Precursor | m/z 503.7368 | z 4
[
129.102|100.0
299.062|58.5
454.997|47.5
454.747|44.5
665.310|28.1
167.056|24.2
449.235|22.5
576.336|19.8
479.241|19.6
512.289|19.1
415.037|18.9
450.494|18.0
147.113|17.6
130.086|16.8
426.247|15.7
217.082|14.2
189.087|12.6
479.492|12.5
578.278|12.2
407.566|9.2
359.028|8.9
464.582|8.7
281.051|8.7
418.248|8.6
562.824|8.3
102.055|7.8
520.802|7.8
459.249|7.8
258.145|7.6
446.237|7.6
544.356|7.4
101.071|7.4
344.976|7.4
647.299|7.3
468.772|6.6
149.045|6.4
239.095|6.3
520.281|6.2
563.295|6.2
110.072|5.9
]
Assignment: no confident match
Measured neutral mass: 2010.918 Da

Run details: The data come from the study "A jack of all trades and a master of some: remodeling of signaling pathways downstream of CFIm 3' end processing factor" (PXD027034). Source species: Homo sapiens. Sample details: material: cultured cells (cell line). The experiment used Q Exactive HF as its mass spectrometer.